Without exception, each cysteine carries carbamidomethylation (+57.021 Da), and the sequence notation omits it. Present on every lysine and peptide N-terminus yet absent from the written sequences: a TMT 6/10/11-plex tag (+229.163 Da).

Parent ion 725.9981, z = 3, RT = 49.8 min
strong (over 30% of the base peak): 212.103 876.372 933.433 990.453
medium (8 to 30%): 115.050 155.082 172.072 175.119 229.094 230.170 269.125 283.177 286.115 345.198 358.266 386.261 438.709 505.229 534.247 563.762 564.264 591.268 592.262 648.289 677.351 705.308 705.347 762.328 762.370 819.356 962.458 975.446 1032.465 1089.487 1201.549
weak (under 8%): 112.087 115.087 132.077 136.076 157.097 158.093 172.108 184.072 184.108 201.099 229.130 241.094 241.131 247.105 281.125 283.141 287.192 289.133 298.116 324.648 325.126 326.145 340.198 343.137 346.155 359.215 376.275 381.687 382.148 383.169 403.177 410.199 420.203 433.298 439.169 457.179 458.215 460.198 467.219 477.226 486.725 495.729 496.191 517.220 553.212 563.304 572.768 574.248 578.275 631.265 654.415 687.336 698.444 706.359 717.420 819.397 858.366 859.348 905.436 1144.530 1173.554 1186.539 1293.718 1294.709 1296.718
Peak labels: y(12) 876.372, b(9) 990.453, int GGP 212.103, b(8) 933.433, b(3) 592.262, y(11) 819.356, whole tag 230.170, int GP 155.082, b(4) 705.347, y(1) 175.119, b(5) 762.370, a(3) 564.264, b(12) 1201.549, y(7) 591.268, y(8) 648.289, y(9) 705.308, y(10) 762.328, a(4) 677.351, y(15) 1089.487, int GGGG 229.094, int GGG 172.072, int GG 115.050, y(13) 975.446, b(2) 505.229, a(9) 962.458, y(14) 1032.465, b(1) 345.198, int GGGP 269.125, y(6) 534.247, b(4)-H2O 687.336, b(11) 1144.530, y(5) 477.226, y(12)-NH3 859.348, b(3)-H2O 574.248, y(1)-NH3 158.093, a(8) 905.436, y(4)-NH3 403.177, immonium R-NH3 112.087, y(16) 1186.539, y(6)-NH3 517.220, y(4) 420.203, y(2)-NH3 289.133, y(8)-NH3 631.265, y(3)-NH3 346.155, y(5)-NH3 460.198, a(12) 1173.554, int GV 157.097, y(8)++ 324.648
Suggested sequence: DCSLGGGGGPGGVGGGGGGGGGGMR
Confidence in the match: 0.99
Mods: only the fixed ones
Formula: C81[13C]4H139N30[15N]O32S2
Intensity explained: 71%
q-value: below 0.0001
Protein's organism: Drosophila melanogaster
Order not shown by the fragments: G22-M24

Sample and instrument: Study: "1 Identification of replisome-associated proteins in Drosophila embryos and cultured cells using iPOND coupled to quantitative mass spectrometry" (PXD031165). Derived from Drosophila melanogaster. Sample details: extract: iPOND streptavidin pull-down of EdU-labelled nascent chromatin; multiplexed conditions: EdU pulse and thymidine chase replicates. Digestion protease: trypsin. MS/MS fragmentation: HCD.